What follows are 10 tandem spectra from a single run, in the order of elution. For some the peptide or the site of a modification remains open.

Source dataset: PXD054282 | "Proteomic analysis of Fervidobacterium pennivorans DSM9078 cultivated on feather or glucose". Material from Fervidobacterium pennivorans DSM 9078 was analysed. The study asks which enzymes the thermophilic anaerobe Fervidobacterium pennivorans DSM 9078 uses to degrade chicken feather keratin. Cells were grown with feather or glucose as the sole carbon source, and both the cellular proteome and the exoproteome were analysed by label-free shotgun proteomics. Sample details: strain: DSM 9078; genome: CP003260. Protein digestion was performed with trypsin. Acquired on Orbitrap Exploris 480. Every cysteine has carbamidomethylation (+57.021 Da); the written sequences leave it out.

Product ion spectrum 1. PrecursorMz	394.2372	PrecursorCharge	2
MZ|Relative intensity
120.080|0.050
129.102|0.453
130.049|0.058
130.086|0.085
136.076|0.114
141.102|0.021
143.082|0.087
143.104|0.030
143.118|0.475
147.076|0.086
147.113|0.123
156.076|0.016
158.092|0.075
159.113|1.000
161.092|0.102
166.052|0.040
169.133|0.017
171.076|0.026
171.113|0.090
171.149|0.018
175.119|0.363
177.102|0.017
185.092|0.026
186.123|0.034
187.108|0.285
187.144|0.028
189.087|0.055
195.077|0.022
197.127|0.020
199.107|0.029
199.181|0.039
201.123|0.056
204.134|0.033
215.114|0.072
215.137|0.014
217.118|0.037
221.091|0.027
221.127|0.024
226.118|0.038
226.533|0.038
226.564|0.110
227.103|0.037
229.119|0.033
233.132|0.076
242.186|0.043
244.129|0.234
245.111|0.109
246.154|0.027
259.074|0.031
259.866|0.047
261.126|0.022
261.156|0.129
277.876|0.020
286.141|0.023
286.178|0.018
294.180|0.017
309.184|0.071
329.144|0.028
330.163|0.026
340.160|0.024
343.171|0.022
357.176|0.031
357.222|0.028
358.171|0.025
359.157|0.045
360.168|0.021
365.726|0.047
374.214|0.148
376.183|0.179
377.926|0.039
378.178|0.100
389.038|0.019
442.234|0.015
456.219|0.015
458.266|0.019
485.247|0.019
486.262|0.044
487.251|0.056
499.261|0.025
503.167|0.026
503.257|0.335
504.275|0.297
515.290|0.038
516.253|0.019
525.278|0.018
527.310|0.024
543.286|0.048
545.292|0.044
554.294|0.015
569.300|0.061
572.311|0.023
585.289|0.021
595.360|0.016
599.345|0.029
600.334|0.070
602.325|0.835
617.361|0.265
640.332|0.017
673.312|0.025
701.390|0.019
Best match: GLIKDGGK, probability 0.99
Mods: none; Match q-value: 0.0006
Annotated peaks:
* 129.102 = y1-H2O+
* 130.086 = y1-NH3+
* 143.118 = a2+
* 147.113 = y1+
* 171.113 = b2+
* 186.123 = y2-H2O+
* 187.108 = y2-NH3+
* 204.134 = y2+
* 244.129 = y3-NH3+
* 261.156 = y3+
* 309.184 = y6++
* 358.171 = y4-H2O+
* 359.157 = y4-NH3+
* 365.726 = y7++
* 376.183 = y4+
* 486.262 = y5-H2O+
* 487.251 = y5-NH3+
* 504.275 = y5+
* 599.345 = y6-H2O+
* 600.334 = y6-NH3+
* 617.361 = y6+

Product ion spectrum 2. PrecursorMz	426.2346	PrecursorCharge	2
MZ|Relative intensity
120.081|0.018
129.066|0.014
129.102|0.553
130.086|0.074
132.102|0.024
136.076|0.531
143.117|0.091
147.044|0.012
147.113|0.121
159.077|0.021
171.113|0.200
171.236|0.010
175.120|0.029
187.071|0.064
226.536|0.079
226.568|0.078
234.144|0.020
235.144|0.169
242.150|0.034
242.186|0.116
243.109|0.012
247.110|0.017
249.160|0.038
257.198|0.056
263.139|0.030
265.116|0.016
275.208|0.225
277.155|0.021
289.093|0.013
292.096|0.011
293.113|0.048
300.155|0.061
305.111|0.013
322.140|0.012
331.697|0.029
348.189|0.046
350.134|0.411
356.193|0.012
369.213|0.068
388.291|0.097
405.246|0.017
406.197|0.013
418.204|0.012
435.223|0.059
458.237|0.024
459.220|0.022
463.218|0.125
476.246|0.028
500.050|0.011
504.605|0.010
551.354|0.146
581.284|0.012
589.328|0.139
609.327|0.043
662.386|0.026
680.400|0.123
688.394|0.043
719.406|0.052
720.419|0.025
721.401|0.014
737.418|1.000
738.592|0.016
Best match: YVLQNSK, probability 0.95
Mods: none; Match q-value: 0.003
Annotated peaks:
* 129.102 = y1-H2O+
* 130.086 = y1-NH3+
* 136.076 = imm Y
* 147.113 = y1+
* 234.144 = y2+
* 235.144 = a2+
* 263.139 = b2+
* 348.189 = y3+
* 356.193 = LQN internal
* 458.237 = y4-H2O+
* 459.220 = y4-NH3+
* 476.246 = y4+
* 589.328 = y5+
* 688.394 = y6+

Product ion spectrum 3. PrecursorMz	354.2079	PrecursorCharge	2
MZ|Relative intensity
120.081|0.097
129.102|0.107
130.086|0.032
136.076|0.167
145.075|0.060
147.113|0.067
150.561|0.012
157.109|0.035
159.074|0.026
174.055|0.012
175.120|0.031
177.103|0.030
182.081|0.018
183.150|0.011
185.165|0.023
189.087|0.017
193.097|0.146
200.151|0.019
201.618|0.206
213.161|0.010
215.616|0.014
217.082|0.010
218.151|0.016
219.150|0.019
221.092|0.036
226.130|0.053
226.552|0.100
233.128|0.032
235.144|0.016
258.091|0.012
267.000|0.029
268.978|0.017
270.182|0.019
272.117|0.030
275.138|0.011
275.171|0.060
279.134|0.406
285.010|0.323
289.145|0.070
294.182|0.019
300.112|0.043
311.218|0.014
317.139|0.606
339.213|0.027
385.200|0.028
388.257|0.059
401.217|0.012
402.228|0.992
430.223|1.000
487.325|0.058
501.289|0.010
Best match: GYVLGAK, probability 0.75; or none of these, probability 0.25
Annotated peaks:
* 129.102 = y1-H2O+
* 130.086 = y1-NH3+
* 136.076 = imm Y
* 147.113 = y1+
* 193.097 = a2+
* 218.151 = y2+
* 221.092 = b2+
* 275.171 = y3+
* 388.257 = y4+
* 487.325 = y5+

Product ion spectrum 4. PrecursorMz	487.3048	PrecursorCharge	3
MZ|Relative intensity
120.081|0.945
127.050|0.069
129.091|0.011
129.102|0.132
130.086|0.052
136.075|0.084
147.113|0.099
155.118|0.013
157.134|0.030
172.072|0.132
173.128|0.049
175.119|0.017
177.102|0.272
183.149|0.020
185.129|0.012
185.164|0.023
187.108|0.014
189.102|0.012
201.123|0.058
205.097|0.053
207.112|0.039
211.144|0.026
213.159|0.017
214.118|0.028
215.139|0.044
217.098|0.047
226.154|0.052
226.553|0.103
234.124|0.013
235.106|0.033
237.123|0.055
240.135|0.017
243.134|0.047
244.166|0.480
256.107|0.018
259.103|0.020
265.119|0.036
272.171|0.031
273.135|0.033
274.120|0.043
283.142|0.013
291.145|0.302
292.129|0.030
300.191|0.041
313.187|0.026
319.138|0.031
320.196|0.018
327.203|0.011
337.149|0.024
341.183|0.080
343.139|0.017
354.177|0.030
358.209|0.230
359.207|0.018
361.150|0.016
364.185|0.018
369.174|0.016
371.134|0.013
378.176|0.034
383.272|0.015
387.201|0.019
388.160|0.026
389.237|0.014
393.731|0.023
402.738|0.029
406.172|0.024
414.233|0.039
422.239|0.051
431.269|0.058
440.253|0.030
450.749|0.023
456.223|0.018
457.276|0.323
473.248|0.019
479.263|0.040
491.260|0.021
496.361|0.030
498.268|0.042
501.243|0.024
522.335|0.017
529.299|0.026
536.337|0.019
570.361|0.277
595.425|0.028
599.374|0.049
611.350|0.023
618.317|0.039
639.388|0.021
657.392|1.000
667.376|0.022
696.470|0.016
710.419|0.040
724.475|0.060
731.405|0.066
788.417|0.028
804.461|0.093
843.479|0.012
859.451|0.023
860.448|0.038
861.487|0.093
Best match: RIIIVEHPLLEK, probability 0.95
Mods: none; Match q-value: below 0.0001
Annotated peaks:
* 129.102 = y1-H2O+
* 130.086 = y1-NH3+
* 147.113 = y1+
* 300.191 = y5++
* 383.272 = b3+
* 389.237 = y3+
* 431.269 = b7++
* 479.263 = IVEH internal
* 496.361 = b4+
* 536.337 = b9++
* 595.425 = b5+
* 599.374 = y5+
* 657.392 = b11++
* 724.475 = b6+

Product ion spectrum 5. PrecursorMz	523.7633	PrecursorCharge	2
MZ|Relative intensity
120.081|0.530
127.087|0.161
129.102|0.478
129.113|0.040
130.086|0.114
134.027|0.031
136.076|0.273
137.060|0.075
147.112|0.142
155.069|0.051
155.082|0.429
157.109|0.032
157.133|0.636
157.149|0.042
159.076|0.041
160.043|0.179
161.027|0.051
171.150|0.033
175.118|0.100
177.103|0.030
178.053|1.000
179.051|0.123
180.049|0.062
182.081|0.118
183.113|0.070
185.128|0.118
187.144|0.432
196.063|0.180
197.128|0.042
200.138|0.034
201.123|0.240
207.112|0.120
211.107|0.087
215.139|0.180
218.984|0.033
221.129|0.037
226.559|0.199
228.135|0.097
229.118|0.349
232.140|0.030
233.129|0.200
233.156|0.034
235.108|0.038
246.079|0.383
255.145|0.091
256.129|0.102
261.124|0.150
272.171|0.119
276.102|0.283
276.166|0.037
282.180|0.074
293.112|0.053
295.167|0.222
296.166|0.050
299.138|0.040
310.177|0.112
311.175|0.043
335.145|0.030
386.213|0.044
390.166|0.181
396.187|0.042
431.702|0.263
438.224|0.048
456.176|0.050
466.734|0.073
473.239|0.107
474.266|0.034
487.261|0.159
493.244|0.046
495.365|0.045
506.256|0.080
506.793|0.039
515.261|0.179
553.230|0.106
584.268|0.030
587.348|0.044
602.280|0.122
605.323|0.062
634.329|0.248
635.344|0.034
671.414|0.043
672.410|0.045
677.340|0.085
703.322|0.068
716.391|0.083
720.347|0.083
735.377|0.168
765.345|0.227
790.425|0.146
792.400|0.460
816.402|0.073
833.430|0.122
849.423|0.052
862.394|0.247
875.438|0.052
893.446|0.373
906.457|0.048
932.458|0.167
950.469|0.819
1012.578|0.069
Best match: AIPYEYYK, probability 0.90
Mods: none; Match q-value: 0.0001
Annotated peaks:
* 129.102 = y1-H2O+
* 130.086 = y1-NH3+
* 136.076 = imm Y
* 147.112 = y1+
* 157.133 = a2+
* 185.128 = b2+
* 282.180 = b3+
* 310.177 = y2+
* 431.702 = y6++
* 473.239 = y3+
* 584.268 = y4-H2O+
* 602.280 = y4+
* 765.345 = y5+
* 862.394 = y6+

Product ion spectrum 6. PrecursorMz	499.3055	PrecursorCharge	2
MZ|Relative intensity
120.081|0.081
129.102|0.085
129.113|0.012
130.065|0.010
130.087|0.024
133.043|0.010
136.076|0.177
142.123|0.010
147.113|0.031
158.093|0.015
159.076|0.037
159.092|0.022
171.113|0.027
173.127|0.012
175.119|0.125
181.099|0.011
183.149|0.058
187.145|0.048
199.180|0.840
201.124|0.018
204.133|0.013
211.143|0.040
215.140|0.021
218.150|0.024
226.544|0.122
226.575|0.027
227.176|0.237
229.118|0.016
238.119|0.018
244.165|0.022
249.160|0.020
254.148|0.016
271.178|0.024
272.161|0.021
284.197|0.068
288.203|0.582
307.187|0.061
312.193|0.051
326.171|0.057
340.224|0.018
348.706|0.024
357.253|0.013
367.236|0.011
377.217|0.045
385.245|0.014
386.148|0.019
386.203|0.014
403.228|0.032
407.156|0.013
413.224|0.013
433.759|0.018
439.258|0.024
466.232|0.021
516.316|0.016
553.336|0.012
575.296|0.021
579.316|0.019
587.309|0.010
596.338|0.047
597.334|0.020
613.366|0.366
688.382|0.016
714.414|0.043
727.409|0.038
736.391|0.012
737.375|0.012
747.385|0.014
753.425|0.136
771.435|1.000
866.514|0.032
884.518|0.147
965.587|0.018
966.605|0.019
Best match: IIGTPIDLR, probability 0.99
Mods: none; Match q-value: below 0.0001
Annotated peaks:
* 129.113 = imm R
* 158.093 = y1-NH3+
* 159.076 = GT internal
* 171.113 = IG internal
* 175.119 = y1+
* 183.149 = PI-CO internal
* 199.180 = a2+
* 201.124 = ID-CO internal
* 211.143 = PI internal
* 227.176 = b2+
* 229.118 = ID internal
* 254.148 = IGT-H2O internal
* 271.178 = y2-NH3+
* 272.161 = IGT internal
* 284.197 = b3+
* 288.203 = y2+
* 307.187 = y5++
* 312.193 = TPI internal
* 326.171 = PID internal
* 348.706 = y6-H2O++
* 367.236 = b4-H2O+
* 377.217 = y7-H2O++
* 385.245 = b4+
* 386.203 = y3-NH3+
* 403.228 = y3+
* 433.759 = y8-H2O++
* 439.258 = PIDL internal
* 516.316 = y4+
* 596.338 = y5-NH3+
* 613.366 = y5+
* 714.414 = y6+
* 753.425 = y7-H2O+
* 771.435 = y7+
* 866.514 = y8-H2O+
* 884.518 = y8+

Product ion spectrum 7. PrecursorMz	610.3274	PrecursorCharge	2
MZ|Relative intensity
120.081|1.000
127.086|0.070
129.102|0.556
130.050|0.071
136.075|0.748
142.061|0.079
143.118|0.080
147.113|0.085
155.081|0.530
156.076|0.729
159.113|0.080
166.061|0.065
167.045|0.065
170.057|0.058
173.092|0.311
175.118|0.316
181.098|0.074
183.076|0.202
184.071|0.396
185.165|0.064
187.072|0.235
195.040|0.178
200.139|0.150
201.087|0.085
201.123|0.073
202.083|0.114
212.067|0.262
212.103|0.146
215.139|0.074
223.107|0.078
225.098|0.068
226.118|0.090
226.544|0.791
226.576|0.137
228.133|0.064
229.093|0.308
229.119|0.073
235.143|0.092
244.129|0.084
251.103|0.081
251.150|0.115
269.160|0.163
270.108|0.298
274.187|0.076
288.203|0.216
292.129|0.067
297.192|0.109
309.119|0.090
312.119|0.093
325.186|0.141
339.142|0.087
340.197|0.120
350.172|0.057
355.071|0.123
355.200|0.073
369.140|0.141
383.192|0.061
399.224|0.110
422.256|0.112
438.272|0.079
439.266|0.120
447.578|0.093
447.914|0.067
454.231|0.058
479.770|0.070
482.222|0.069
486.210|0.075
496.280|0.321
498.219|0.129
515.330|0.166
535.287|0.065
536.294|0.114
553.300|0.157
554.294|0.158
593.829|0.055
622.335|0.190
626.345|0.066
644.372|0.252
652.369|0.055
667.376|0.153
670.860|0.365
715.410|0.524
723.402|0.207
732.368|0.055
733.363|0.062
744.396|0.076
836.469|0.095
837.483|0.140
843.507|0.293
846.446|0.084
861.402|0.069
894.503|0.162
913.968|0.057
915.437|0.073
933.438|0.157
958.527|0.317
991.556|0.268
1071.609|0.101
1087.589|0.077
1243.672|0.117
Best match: NNPGGLLDVAIH, probability 0.99
Mods: none; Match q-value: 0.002
Annotated peaks:
* 156.076 = y1+
* 212.067 = b2-NH3+
* 212.103 = PGG internal
* 228.133 = GGL internal
* 229.093 = b2+
* 251.150 = y2-H2O+
* 269.160 = y2+
* 309.119 = b3-NH3+
* 325.186 = y6-H2O++
* 340.197 = y3+
* 399.224 = GLLD internal
* 438.272 = PGGLL internal
* 439.266 = y4+
* 496.280 = y10++
* 553.300 = y11++
* 554.294 = y5+
* 667.376 = y6+
* 837.483 = y8+
* 894.503 = y9+
* 991.556 = y10+
* 1087.589 = y11-H2O+

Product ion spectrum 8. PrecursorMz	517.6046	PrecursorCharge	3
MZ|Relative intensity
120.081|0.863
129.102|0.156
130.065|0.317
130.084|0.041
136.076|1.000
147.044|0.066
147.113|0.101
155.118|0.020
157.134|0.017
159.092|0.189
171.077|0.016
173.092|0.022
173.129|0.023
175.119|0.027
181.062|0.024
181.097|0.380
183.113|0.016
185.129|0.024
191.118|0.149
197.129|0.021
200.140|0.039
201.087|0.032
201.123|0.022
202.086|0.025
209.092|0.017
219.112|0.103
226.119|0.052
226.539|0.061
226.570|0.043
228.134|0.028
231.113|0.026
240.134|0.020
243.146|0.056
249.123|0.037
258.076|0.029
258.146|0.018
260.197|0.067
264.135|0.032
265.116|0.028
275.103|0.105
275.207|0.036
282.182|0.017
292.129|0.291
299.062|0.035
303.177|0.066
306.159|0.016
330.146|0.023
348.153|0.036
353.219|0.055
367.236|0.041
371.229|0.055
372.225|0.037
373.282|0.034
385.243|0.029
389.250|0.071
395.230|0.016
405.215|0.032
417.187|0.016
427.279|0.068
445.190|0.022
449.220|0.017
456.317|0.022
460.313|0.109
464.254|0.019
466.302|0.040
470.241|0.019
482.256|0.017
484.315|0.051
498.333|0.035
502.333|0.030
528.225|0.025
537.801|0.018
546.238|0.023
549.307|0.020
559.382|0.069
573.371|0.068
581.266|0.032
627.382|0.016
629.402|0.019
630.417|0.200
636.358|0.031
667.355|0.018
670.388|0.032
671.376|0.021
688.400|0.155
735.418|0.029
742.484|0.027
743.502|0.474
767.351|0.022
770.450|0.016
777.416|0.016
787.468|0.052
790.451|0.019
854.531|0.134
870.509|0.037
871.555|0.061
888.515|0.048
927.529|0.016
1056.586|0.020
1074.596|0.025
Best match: unidentified

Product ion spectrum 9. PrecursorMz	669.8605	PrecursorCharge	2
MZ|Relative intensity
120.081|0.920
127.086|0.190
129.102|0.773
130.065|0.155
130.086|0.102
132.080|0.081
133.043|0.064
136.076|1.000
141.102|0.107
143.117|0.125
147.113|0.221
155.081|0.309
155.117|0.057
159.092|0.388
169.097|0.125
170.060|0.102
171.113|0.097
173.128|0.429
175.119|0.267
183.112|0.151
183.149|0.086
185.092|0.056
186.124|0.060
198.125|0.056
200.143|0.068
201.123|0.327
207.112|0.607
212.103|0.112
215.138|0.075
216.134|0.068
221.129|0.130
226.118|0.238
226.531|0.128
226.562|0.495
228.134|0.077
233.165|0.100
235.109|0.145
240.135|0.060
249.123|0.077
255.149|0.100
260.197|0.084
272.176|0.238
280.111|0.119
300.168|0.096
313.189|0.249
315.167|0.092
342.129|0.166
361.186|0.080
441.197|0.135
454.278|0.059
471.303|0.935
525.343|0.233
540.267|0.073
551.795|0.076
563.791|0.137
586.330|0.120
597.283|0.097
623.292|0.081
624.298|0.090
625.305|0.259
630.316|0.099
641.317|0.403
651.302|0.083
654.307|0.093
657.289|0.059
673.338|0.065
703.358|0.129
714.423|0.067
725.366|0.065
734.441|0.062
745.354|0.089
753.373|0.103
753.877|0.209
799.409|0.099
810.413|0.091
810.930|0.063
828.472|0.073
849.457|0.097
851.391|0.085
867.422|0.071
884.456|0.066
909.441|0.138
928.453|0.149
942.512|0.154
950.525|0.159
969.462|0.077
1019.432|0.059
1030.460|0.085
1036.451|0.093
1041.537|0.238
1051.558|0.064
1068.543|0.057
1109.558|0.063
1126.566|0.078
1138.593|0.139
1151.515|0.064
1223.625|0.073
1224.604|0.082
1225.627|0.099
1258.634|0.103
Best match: LSSTTDFDIVIK, probability 0.98
Mods: none; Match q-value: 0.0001
Annotated peaks:
* 120.081 = imm F
* 129.102 = y1-H2O+
* 130.086 = y1-NH3+
* 147.113 = y1+
* 173.128 = a2+
* 183.112 = b2-H2O+
* 201.123 = b2+
* 260.197 = y2+
* 734.441 = y6+
* 849.457 = y7+
* 950.525 = y8+
* 1051.558 = y9+
* 1138.593 = y10+
* 1225.627 = y11+

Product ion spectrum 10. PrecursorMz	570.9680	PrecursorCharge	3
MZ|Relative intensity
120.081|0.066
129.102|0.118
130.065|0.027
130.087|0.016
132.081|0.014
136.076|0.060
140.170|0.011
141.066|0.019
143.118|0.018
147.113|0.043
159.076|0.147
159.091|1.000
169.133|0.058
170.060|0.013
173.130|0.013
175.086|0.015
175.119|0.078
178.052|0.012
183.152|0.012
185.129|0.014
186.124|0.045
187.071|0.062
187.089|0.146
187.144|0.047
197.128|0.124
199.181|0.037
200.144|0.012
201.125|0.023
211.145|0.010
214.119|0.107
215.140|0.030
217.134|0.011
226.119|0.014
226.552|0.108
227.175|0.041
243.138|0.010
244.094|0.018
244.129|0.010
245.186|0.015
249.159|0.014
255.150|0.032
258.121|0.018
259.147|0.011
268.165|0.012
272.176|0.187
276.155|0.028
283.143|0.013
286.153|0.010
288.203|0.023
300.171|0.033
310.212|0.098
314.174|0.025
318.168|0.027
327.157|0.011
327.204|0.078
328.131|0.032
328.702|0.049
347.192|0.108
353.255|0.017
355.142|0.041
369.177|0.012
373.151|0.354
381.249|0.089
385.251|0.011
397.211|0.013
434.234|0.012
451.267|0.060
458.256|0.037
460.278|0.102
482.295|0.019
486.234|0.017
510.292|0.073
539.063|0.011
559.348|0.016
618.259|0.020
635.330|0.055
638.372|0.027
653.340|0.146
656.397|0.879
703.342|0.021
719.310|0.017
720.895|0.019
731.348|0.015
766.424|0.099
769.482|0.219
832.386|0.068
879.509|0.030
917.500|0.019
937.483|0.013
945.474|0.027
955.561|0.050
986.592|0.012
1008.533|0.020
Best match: LTKDGGMEIIW[Oxidation]YLR, probability 0.90
Mods: oxidation on W11; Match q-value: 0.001
Annotated peaks:
* 136.076 = imm Y
* 159.091 = imm W
* 175.119 = y1+
* 187.144 = a2+
* 197.128 = b2-H2O+
* 215.140 = b2+
* 288.203 = y2+
* 434.234 = y3-NH3+
* 451.267 = y3+
* 458.256 = b4+
* 635.330 = y4-H2O+
* 653.340 = y4+
* 703.342 = b7+
* 766.424 = y5+
* 832.386 = b8+
* 879.509 = y6+
* 945.474 = b9+